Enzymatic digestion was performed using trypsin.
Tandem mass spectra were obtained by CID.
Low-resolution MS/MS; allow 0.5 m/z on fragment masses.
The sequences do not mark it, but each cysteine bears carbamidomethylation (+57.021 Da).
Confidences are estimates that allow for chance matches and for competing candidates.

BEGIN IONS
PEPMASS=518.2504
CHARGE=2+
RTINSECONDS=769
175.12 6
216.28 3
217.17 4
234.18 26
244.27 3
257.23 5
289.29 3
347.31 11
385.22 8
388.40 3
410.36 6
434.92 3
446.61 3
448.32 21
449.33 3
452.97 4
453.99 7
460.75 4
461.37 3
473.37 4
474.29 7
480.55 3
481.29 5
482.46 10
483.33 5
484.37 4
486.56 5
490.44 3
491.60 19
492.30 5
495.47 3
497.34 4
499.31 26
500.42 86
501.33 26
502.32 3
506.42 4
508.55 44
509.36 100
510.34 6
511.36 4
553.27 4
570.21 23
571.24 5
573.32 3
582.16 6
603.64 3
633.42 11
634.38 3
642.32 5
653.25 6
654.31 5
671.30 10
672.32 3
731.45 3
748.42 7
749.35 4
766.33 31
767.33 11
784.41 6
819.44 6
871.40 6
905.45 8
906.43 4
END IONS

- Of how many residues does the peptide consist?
  The peptide has 10 residues.

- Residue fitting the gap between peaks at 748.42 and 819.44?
  The gap comes to 71.02. The residue that fits is alanine (A), residue mass 71.04.

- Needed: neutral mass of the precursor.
  1034.486 Da; that is (m/z − 1.00728) times 2.

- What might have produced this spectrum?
  ESADNATISK [secure, 99%]

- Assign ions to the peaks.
  234.18 y2, 347.31 y3, 385.22 b4-H2O, 448.32 y4, 449.33 y4 M+1, 499.31 b5-H2O, 509.36 prec-H2O 2+, 570.21 b6-H2O, 633.42 y6, 634.38 y6 M+1, 671.30 b7-H2O, 731.45 y7-NH3, 748.42 y7, 749.35 y7 M+1, 784.41 b8-H2O, 819.44 y8, 871.40 b9-H2O

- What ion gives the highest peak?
  The identity of the m/z 509.36 peak is prec-H2O 2+: the whole peptide after loss of water.